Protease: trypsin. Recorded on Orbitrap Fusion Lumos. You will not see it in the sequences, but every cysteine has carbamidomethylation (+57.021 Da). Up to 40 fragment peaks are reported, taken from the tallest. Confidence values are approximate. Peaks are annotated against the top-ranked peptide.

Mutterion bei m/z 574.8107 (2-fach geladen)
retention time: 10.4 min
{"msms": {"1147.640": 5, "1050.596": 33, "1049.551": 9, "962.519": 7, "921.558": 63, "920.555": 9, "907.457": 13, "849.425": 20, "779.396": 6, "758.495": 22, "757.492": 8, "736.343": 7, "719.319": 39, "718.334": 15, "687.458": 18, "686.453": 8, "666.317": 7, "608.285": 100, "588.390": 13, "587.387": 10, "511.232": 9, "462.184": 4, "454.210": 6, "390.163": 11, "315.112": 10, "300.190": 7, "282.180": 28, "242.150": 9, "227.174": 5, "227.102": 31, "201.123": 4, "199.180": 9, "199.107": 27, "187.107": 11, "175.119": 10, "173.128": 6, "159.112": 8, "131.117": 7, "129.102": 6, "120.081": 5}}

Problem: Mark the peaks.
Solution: [(454.210, "y3 +CFK"), (511.232, "y4 +G"), (608.285, "y5 +P"), (736.343, "y6 +Q"), (849.425, "y7 +I"), (962.519, "y8 +I"), (1049.551, "y9 +S"), (187.107, "b2 +VS"), (300.190, "b3 +I"), (129.102, "y1-H2O"), (719.319, "y6-NH3"), (282.180, "b3-H2O"), (159.112, "a2"), (173.128, "int(SI-CO)"), (199.180, "int(II-CO)"), (201.123, "int(SI)"), (227.174, "int(II)"), (242.150, "int(IQ)"), (315.112, "int(PGC)"), (120.081, "imm. F")]

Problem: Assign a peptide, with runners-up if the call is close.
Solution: VSIIQPGCFK [99%]

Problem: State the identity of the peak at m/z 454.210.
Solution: The peak at m/z 454.210 is assigned to y3, which represents the last 3 residues (CFK), charge 1+.

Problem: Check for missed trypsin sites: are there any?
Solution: Zero.

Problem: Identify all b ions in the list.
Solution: b2 and b3.

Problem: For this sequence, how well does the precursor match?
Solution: The calculated value is m/z 574.8103, and the resulting error is +0.8 ppm.